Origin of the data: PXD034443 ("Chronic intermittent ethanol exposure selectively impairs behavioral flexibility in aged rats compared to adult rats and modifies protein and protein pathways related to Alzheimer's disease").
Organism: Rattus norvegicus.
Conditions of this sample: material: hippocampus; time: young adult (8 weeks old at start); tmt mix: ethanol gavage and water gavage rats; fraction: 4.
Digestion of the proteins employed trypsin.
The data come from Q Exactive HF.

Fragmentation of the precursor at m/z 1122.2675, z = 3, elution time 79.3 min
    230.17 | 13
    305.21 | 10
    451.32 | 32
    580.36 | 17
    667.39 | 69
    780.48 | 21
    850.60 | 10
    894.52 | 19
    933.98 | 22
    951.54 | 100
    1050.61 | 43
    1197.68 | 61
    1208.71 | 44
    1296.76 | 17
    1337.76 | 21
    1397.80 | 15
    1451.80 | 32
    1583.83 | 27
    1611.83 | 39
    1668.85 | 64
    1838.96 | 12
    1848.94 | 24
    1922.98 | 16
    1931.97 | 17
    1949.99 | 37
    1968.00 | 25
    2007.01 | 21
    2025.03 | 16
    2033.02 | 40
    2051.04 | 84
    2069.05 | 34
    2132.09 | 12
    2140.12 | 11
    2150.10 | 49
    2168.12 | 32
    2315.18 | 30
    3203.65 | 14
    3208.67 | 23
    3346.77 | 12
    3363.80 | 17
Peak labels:
* 451.32 = y1 +K[TMTpro]
* 580.36 = y2 +E
* 667.39 = y3 +S
* 780.48 = y4 +I
* 894.52 = y5 +N
* 951.54 = y6 +G
* 1050.61 = y7 +V
* 1197.68 = y8 +F
* 1296.76 = y9 +V
* 1397.80 = y10 +T
* 850.60 = b2 +[TMTpro]-LK[TMTpro]
* 1208.71 = b5 +END
* 1337.76 = b6 +E
* 1451.80 = b7 +N
* 1611.83 = b8 +C[Carbamidomethyl]
* 1668.85 = b9 +G
* 933.98 = b11++ +PT
* 1968.00 = b12 +T
* 2069.05 = b13 +T
* 2168.12 = b14 +V
* 2315.18 = b15 +F
* 1848.94 = b11-H2O
* 1949.99 = b12-H2O
* 2051.04 = b13-H2O
* 2150.10 = b14-H2O
* 1583.83 = a8
* 2140.12 = a14
* 305.21 = whole tag
Best candidate: [TMTpro]-LK[TMTpro]ENDENC[Carbamidomethyl]GPTTTVFVGNISEK[TMTpro]
Confidence: very strong
Modifications: a TMTpro tag on the N-terminus, a TMTpro tag on K2, carbamidomethylation on C8 and a TMTpro tag on K22
Molecular formula: C127[13C]21H241N31[15N]6O48S
Theoretical neutral mass: 3363.7802 Da
Error: +0.1 ppm
Share of listed intensity explained: 82%
Backbone bonds with an ion: 17 of 21
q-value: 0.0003
Observed mass: 3363.781 Da
Order not fixed by the main ion series: L1-K2, E3-D5, P10-T11